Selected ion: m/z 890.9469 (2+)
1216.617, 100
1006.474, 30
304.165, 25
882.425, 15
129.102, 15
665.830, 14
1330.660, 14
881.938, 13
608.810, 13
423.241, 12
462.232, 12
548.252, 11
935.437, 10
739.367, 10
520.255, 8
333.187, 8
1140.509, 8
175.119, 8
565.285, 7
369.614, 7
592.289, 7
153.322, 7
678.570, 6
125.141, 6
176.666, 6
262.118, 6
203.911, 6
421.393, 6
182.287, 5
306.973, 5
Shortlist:
  VGFFNPIASEKEEGTR (confidence 0.99)
Formula: C79H121N21O26; Precursor error: +0.0 ppm; Intensity explained: 77%; Cleavages seen: 8 of 15; Precursor neutral mass: 1779.879 Da; Order not fixed by the main ion series: V1-F3, P6-I7, S9-E12, G14-T15
Explained peaks:
ion	m/z
a2	129.102
y1	175.119
internal-FN	262.118
b3	304.165
y3	333.187
y4	462.232
b5-NH3	548.252
b5	565.285
y11++	608.810
y12++	665.830
y13++	739.367
parent-H2O++	881.938
parent-NH3++	882.425
y8	935.437
y9	1006.474
y11	1216.617
y12	1330.660

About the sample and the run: Sample source (organism): Escherichia coli. Experimental condition: strain: K-12; material: cell pellet; medium: M9 minimal medium with glucose. Proteins were proteolysed with trypsin. For these measurements the instrument was Q Exactive Plus and fragmentation was done by HCD.